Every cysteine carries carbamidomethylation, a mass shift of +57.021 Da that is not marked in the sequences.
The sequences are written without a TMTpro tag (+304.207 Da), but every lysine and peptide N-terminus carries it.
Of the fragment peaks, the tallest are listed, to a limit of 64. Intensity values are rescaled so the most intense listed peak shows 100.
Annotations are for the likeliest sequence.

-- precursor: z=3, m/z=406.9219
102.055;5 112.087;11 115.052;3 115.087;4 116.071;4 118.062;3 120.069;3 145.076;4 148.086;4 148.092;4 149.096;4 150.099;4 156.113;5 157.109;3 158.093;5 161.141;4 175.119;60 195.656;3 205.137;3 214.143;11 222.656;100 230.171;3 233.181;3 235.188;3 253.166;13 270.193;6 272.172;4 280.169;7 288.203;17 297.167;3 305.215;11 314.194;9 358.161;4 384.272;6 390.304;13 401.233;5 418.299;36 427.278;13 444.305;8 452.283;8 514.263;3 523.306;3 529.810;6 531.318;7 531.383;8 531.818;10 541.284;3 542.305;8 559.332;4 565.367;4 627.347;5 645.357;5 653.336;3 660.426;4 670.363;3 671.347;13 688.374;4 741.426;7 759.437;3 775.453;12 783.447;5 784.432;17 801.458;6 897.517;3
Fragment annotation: {"175.119": "y1 +R", "444.305": "y3 +LR", "222.656": "y3 2+", "559.332": "y4 +D", "280.169": "y4 2+", "688.374": "y5 +E", "801.458": "y6 +I", "401.233": "y6 2+", "418.299": "b1 +I", "531.383": "b2 +I", "660.426": "b3 +E", "775.453": "b4 +D", "157.109": "y1-H2O", "158.093": "y1-NH3", "314.194": "y2-NH3", "427.278": "y3-NH3", "214.143": "y3-NH3 2+", "542.305": "y4-NH3", "670.363": "y5-H2O", "671.347": "y5-NH3", "783.447": "y6-H2O", "784.432": "y6-NH3", "390.304": "a1", "270.193": "int LR", "358.161": "int IED", "514.263": "int EDLR", "102.055": "imm. E", "112.087": "imm. R-NH3", "305.215": "tag ion"}
Best match: IIEDLRR
Posterior probability: 50%
Lower-ranked matches: LLEDLRR (confidence 50%)

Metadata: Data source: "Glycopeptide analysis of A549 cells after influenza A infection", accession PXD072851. Sample conditions: organism: Homo sapiens; influenza A virus; strain: A549; material: cells; fraction: F13. Protease for the digest: trypsin. Spectra were acquired by HCD fragmentation.